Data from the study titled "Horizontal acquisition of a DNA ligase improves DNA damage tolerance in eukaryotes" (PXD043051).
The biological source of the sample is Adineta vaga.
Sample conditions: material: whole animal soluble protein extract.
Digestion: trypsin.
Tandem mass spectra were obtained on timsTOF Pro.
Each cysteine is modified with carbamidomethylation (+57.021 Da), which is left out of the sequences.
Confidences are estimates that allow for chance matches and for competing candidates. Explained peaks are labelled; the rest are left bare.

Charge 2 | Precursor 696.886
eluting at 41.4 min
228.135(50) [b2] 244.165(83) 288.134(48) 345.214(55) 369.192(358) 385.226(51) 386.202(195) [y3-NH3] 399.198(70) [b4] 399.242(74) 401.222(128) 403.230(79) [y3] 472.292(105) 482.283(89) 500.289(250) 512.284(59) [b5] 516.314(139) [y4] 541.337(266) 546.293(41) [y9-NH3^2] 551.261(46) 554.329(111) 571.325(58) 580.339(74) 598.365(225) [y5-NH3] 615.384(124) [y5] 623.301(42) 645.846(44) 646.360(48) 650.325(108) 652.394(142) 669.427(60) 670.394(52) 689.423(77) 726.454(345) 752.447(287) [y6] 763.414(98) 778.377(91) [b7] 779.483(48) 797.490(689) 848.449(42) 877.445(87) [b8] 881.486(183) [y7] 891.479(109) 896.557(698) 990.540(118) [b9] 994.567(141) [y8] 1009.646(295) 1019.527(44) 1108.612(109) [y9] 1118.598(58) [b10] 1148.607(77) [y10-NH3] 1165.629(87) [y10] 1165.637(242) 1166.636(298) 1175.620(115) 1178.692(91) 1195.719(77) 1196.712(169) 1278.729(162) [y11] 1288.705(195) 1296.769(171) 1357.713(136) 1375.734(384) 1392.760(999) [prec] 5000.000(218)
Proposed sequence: NLGNLEHVLQQK (confidence 0.99)
Chemical formula: C60H101N19O19
Monoisotopic mass: 1391.7521 Da
Share of listed intensity explained: 33%
Bond coverage: 10 of 11
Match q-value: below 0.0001
Precursor neutral mass: 1391.757 Da
Order not fixed by the main ion series: Q11-K12